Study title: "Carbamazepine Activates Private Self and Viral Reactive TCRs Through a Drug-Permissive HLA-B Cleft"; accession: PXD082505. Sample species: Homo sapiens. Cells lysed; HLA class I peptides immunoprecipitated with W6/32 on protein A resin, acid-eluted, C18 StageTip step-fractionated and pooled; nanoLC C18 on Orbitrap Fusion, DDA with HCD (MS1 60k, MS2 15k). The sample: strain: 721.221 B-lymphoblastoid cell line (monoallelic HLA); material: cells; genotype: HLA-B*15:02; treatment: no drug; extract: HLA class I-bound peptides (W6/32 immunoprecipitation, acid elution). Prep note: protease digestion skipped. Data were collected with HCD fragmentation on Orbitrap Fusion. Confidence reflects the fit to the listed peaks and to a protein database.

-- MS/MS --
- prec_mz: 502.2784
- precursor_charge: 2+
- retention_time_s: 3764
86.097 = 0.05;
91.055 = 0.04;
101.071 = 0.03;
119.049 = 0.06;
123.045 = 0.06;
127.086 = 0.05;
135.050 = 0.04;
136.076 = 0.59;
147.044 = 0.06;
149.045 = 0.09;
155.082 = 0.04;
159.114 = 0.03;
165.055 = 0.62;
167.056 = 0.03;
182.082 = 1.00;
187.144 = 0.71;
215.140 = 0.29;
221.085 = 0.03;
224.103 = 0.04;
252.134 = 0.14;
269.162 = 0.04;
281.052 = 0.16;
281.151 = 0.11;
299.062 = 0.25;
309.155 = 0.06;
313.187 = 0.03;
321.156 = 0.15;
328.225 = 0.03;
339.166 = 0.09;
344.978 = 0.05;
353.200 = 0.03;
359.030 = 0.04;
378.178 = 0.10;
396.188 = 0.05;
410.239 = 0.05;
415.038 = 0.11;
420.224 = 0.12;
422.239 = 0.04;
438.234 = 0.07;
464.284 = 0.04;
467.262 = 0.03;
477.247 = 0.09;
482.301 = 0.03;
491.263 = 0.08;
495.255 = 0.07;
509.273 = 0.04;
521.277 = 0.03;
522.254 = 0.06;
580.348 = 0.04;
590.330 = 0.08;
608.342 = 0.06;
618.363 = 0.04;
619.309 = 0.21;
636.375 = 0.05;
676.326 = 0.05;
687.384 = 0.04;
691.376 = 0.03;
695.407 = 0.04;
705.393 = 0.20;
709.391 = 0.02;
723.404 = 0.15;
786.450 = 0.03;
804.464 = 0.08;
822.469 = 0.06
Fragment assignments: [(182.082, "y1"), (281.151, "y2"), (522.254, "y5"), (619.309, "y6"), (676.326, "y7"), (215.140, "b2"), (328.225, "b3"), (482.301, "b5"), (636.375, "b7"), (723.404, "b8"), (822.469, "b9"), (464.284, "b5-H2O"), (618.363, "b7-H2O"), (705.393, "b8-H2O"), (804.464, "b9-H2O"), (187.144, "a2"), (695.407, "a8"), (127.086, "int(GP-CO)"), (155.082, "int(GP)"), (252.134, "int(GPP)"), (309.155, "int(GPPG)"), (339.166, "int(PPGS)"), (438.234, "int(PPGSV)"), (86.097, "immonium L/I"), (136.076, "immonium Y")]
Best candidate: TILGPPGSVY (very high)
Elemental formula: C47H74N10O14; Mass error: +3.6 ppm; Cleavages seen: 7 of 9; Measured neutral mass: 1002.542 Da